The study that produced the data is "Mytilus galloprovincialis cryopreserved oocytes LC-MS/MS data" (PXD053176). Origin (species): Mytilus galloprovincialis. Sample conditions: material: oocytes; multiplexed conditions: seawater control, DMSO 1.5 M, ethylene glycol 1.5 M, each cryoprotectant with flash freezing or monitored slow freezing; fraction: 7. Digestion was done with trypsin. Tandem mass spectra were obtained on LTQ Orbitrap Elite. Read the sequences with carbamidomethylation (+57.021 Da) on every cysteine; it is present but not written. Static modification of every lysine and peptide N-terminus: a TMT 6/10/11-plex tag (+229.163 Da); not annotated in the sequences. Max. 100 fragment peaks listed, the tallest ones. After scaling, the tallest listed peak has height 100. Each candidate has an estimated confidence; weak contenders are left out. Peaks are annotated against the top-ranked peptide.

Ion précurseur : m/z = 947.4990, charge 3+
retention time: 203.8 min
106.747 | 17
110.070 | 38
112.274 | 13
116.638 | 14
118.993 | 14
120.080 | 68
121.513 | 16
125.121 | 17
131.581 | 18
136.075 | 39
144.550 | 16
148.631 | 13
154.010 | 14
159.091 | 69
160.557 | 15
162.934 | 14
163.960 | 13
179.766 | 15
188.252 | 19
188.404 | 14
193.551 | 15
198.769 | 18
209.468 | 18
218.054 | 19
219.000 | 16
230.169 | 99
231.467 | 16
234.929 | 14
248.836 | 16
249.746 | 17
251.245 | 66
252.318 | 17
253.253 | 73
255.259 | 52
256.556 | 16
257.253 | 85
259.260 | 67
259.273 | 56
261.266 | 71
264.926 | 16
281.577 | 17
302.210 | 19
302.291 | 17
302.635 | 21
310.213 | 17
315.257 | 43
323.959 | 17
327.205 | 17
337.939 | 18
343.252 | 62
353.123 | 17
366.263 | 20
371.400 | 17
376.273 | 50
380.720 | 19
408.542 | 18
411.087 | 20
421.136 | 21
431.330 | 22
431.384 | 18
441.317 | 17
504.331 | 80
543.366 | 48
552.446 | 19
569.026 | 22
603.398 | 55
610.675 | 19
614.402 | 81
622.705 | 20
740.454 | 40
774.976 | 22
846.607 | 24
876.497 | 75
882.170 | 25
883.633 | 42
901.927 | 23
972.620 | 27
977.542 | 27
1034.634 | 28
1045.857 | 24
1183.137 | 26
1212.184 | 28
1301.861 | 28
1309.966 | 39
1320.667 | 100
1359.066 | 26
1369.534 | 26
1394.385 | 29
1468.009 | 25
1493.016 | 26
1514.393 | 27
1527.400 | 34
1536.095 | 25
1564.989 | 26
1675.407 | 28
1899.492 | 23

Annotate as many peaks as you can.
- Imm-H, 110.07
- Imm-F, 120.08
- Imm-Y, 136.08
- Imm-W, 159.09
- cleaved tag, 230.17
- a1, 315.26
- b1, 343.25
- y1, 376.27
- y2, 504.33
- b3, 543.37
- y3, 603.40
- b4, 614.40
- y4, 740.45
- b6, 876.50
- b7, 977.54

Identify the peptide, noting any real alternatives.
LVTAFDTVEDFWGLYNHVQK (99%)